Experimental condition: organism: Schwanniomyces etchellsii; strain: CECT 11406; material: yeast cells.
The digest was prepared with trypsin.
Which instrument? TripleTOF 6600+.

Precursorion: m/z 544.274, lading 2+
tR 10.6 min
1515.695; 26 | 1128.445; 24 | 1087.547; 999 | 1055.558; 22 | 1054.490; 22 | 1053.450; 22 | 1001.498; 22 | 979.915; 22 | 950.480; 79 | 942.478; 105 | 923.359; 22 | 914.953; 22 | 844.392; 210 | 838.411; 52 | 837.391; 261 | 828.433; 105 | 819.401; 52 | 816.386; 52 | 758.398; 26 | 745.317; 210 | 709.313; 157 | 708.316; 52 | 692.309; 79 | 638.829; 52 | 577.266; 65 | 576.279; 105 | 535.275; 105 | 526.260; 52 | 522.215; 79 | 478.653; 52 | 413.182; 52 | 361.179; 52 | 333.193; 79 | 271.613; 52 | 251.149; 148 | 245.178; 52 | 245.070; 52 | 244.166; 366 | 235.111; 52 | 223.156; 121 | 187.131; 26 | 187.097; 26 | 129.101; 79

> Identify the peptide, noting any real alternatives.
1) HLTYDDVPK (high)

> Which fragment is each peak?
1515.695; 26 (unknown) | 1128.445; 24 (unknown) | 1087.547; 999 (precursor) | 1055.558; 22 (unknown) | 1054.490; 22 (unknown) | 1053.450; 22 (unknown) | 1001.498; 22 (unknown) | 979.915; 22 (unknown) | 950.480; 79 (y8) | 942.478; 105 (unknown) | 923.359; 22 (unknown) | 914.953; 22 (unknown) | 844.392; 210 (b7) | 838.411; 52 (unknown) | 837.391; 261 (y7) | 828.433; 105 (unknown) | 819.401; 52 (y7-18) | 816.386; 52 (a7) | 758.398; 26 (unknown) | 745.317; 210 (b6) | 709.313; 157 (unknown) | 708.316; 52 (unknown) | 692.309; 79 (unknown) | 638.829; 52 (unknown) | 577.266; 65 (unknown) | 576.279; 105 (unknown) | 535.275; 105 (precursor-18(2+)) | 526.260; 52 (unknown) | 522.215; 79 (unknown) | 478.653; 52 (unknown) | 413.182; 52 (unknown) | 361.179; 52 (unknown) | 333.193; 79 (unknown) | 271.613; 52 (unknown) | 251.149; 148 (b2) | 245.178; 52 (unknown) | 245.070; 52 (unknown) | 244.166; 366 (y2) | 235.111; 52 (unknown) | 223.156; 121 (a2) | 187.131; 26 (unknown) | 187.097; 26 (unknown) | 129.101; 79 (y1-18)

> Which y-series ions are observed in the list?
y2, y7 and y8.

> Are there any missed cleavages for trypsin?
Zero missed sites.

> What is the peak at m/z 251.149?
The peak at m/z 251.149 is b2: the first 2 residues (HL), charge 1+.

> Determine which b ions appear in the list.
b2, b6 and b7.